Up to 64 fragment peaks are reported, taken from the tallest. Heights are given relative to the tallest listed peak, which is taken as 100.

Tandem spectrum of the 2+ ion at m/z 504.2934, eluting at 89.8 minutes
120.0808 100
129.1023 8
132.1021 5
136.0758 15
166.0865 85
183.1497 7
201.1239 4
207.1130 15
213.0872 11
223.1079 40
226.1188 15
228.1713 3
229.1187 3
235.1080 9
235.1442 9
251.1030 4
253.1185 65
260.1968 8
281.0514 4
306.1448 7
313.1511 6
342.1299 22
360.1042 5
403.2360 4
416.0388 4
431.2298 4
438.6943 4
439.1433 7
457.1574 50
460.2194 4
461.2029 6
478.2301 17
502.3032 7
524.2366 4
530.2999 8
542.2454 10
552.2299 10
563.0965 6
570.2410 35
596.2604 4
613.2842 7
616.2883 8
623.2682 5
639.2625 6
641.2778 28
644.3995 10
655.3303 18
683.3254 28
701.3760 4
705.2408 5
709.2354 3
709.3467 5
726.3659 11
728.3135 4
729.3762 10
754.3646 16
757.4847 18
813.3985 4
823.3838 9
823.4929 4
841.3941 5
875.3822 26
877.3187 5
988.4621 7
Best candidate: SYIDVAVKL, probable
Elemental formula: C47H78N10O14 | Precursor mass error: +2.3 ppm | Protein: Thioredoxin domain-containing protein 16 (TXNDC16, Q9P2K2) | Protein positions: 428-436
Annotated peaks: a2 (223.1079) | y7 (757.4847) | imm Y (136.0758) | y6 (644.3995) | y2 (260.1968) | b4-H2O (461.2029) | y1 (132.1021) | b2 (251.1030)

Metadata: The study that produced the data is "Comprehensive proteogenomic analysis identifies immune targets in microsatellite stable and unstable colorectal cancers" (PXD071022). The sample derives from Homo sapiens. Sample conditions: material: primary tumor tissue (large intestine); clinical group: colorectal adenocarcinoma; extract: HLA class I peptides (W6/32 immunoprecipitation). Data were acquired on peptides that had not been treated with a protease. Instrument of acquisition: Orbitrap Ascend.